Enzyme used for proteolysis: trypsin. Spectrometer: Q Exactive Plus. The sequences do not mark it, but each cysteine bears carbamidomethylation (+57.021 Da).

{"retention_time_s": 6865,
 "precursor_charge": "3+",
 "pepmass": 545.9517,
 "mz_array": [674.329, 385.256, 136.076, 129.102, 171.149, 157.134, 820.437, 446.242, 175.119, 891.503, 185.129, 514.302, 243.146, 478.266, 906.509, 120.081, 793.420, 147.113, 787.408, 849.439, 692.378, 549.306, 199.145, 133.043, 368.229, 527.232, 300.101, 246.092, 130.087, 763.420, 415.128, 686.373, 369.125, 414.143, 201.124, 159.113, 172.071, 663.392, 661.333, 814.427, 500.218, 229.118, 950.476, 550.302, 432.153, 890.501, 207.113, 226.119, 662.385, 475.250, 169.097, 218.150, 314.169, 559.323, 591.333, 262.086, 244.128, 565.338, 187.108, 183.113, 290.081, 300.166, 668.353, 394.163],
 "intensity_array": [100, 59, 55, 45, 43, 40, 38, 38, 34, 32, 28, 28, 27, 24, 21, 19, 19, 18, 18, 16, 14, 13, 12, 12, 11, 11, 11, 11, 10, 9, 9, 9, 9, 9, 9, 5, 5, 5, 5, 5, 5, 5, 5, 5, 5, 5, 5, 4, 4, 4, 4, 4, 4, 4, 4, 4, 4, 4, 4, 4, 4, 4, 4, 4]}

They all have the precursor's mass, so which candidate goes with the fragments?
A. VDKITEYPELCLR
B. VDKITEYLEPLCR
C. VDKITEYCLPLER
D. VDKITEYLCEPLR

Answer: D
Ion matches (b and y): 5 for A, 6 for B, 6 for C and 8 for D.

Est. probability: 99%
Identified fragments:
y(1) 175.119
y(3) 385.256
y(4) 514.302
y(5) 674.329
y(6) 787.408
y(7) 950.476
b(6) 686.373
b(7) 849.439
y(3)-NH3 368.229
a(2) 187.108
internal TEY 394.163
internal LCEP 500.218
immonium C(cam) 133.043
immonium Y 136.076
Likely co-fragmented peptide: VVDLLAPYAK, 2+, precursor 544.82. Ions: y(1) 147.113, b(2) 199.145, y(2) 218.150, b(3) 314.169, y(4) 478.266, y(5) 549.306, y(6) 662.385, y(8) 890.501